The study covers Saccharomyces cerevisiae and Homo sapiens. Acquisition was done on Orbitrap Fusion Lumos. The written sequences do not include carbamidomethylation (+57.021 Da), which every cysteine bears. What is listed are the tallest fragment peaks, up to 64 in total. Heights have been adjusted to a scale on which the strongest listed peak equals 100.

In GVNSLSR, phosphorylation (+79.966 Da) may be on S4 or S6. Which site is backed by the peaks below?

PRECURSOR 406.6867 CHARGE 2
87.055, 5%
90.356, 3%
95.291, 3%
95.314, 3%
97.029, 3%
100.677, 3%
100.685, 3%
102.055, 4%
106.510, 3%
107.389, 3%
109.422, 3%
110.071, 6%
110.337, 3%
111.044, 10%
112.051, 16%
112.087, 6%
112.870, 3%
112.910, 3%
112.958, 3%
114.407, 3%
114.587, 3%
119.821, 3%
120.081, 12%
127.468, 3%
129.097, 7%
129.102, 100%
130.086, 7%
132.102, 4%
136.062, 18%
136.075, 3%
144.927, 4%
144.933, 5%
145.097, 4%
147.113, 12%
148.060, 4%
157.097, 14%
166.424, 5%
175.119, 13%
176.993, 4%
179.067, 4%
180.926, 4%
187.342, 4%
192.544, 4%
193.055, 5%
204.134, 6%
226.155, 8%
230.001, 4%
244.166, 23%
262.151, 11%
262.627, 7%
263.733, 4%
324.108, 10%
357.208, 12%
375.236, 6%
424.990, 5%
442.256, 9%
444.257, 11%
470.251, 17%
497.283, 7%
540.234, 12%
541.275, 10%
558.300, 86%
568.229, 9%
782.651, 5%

Agreement with y2 at 262.151 and y3 at 375.236 is found for S4 but not for S6. S4 is the modified position, so the peptide reads GVNS(ph)LSR.

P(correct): 0.98
Marked peaks:
87.055,immonium N
112.087,immonium R-NH3
129.102,a2
157.097,b2
175.119,y1
262.151,y2
375.236,y3
444.257,y4-H3PO4
558.300,y5-H3PO4